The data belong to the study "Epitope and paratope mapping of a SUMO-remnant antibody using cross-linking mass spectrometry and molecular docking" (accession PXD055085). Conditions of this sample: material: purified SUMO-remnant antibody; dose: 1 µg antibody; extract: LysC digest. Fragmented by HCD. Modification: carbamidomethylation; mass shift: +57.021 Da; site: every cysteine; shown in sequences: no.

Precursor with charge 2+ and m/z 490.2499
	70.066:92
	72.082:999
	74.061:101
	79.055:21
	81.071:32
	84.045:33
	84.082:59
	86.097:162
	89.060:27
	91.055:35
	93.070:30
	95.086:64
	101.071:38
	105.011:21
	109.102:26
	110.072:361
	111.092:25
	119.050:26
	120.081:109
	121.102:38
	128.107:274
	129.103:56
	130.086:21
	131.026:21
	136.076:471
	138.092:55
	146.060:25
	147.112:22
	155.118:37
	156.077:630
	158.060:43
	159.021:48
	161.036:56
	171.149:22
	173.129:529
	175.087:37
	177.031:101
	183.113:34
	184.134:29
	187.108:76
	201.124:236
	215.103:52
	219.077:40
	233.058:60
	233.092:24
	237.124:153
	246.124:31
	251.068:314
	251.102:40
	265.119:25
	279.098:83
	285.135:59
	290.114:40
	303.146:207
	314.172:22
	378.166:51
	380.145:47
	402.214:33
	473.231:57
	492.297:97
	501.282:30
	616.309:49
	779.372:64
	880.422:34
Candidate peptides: {"VTYDVVFH": "99%"}
Calculated monoisotopic mass: 978.4811 Da
Precursor error: +4.2 ppm
Explained intensity: 67%
Cleavages seen: 7 of 7
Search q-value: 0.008
Specificity: one end was not made by the enzyme
Annotation:
72.082  Imm-V
74.061  Imm-T
110.072  Imm-H
120.081  Imm-F
136.076  Imm-Y
156.077  y1
173.129  a2
183.113  b2-H2O
187.108  int(DV-CO)
201.124  b2
215.103  int(DV)
237.124  int(TY-CO)
251.102  int(YD-CO)
265.119  int(TY)
279.098  int(YD)
285.135  y2-H2O
303.146  y2
314.172  int(DVV)
378.166  int(YDV)
380.145  int(TYD)
402.214  y3
501.282  y4
616.309  y5
779.372  y6
880.422  y7